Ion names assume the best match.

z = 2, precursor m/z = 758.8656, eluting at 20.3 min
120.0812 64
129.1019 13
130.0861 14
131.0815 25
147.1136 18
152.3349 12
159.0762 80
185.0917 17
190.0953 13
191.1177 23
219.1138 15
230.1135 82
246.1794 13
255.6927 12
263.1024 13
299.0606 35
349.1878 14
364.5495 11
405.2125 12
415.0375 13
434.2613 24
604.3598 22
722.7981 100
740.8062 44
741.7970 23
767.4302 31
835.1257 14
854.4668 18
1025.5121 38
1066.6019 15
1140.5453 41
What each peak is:
* 147.1136 = y1
* 246.1794 = y2
* 434.2613 = y4
* 604.3598 = y6
* 767.4302 = y7
* 854.4668 = y8
* 1025.5121 = y10
* 1140.5453 = y11
* 159.0762 = b2
* 230.1135 = b3
* 129.1019 = y1-H2O
* 130.0861 = y1-NH3
* 131.0815 = a2
* 191.1177 = internal AF-CO
* 219.1138 = internal AF
* 263.1024 = internal FD
* 120.0812 = immonium F
Best hit: SAAFDGNSYGISTVK
Match probability: 99%
Close rivals: -
Modifications: none | Calculated mass: 1515.7205 Da | Precursor error: -2.6 ppm | Intensity explained: 61% | Bond coverage: 10 of 14 | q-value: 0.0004 | Residues whose order the peaks leave open: S1-A2, G6-N7, G10-I11, S12-T13

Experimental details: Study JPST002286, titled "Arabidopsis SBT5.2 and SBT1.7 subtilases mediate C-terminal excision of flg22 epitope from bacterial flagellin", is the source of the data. Recorded for this sample: organism: Arabidopsis thaliana; strain: Columbia; material: native 2D gel piece of submerged culture medium; genotype: wild type; medium: B5 liquid medium with 1% sucrose; extract: in-gel Lys-C/trypsin digest. The peptides result from digestion with trypsin. Which instrument and fragmentation? Q Exactive and HCD.